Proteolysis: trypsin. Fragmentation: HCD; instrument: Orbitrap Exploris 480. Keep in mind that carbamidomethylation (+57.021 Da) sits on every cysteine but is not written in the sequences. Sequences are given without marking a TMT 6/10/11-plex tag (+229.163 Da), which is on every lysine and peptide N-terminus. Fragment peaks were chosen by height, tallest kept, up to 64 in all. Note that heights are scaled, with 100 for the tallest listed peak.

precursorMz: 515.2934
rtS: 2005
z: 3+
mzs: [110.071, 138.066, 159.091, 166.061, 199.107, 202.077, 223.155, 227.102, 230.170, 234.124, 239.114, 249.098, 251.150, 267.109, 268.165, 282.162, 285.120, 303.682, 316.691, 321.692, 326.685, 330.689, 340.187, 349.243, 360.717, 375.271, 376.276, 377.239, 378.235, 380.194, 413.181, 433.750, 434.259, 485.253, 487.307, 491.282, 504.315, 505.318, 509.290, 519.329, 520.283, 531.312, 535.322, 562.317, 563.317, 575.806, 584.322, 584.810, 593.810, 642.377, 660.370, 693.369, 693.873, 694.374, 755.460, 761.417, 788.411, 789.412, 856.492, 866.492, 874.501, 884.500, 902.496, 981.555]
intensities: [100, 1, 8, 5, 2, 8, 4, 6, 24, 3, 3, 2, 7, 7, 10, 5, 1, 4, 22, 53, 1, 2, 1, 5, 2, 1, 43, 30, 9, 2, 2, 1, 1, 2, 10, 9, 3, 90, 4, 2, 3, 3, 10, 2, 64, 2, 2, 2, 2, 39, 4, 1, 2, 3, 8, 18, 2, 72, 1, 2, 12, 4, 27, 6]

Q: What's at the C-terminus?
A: Lysine (K).

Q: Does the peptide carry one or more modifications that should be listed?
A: No, there is none to report.

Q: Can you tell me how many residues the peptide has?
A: 8 residues in total.

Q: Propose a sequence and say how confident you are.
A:
* FWPELHEK [0.99]

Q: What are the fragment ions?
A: 110.07 -> imm H, 505.32 -> y2, 789.41 -> b4, 563.32 -> b2, 321.69 -> y3++, 376.28 -> y1, 642.38 -> y3, 377.24 -> b1, 902.50 -> b5, 230.17 -> tag ion, 761.42 -> a4, 874.50 -> a5, 487.31 -> y2-H2O, 535.32 -> a2, 378.24 -> y4++, 491.28 -> y6++, 159.09 -> imm W, 755.46 -> y4, 251.15 -> internal-LH, 267.11 -> internal-HE, 227.10 -> internal-PE, 981.56 -> y6, 349.24 -> a1, 223.16 -> internal-LH-CO, 884.50 -> y5, 660.37 -> b3, 509.29 -> parent-H2O+++, 239.11 -> internal-HE-CO, 520.28 -> b6++, 380.19 -> internal-ELH, 199.11 -> internal-PE-CO, 584.32 -> y7++, 249.10 -> internal-HE-H2O, 413.18 -> internal-WPE, 866.49 -> y5-H2O, 340.19 -> internal-PEL, 433.75 -> y5-H2O++

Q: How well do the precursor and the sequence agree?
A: The mass error is -1.1 ppm, as the calculated m/z is 515.2940.

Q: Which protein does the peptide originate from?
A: Succinate dehydrogenase cytochrome b subunit (EG352_12550, A0A1Z3W514, Chryseobacterium indologenes), residues 144 to 151 (not unique: other genes encoding it, 5).

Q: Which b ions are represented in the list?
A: b1, b2, b3, b4, b5 and b6.

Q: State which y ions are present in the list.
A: y1, y2, y3, y4, y5, y6 and y7.